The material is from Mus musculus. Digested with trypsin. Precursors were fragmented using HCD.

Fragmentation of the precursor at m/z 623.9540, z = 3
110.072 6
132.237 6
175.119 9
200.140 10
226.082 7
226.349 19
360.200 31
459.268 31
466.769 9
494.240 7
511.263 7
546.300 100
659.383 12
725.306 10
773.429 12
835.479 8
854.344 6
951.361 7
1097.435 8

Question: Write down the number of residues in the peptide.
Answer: A total of 17 residues.

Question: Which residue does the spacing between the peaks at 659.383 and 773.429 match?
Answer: Here the gap is 114.046, a match for asparagine (N) with its residue mass of 114.043.

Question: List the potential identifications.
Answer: LNHEC[+57.0215]AEGGENLSVGQR
Probability: 0.99

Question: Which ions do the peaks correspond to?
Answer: 110.072: imm H | 175.119: y1 | 200.140: a2 | 360.200: y3 | 459.268: y4 | 494.240: b4 | 546.300: y5 | 659.383: y6 | 725.306: b6 | 773.429: y7 | 854.344: b7 | 951.361: b9-NH3 | 1097.435: b10

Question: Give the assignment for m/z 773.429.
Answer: Peak m/z 773.429 -> y7: the last 7 residues (NLSVGQR), charge 1+.

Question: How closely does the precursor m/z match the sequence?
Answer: We calculate m/z 623.9551, so the error is -1.8 ppm.

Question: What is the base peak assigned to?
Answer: m/z 546.300 represents y5, namely the last 5 residues (SVGQR), charge 1+.

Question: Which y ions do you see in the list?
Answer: y1, y3, y4, y5, y6 and y7.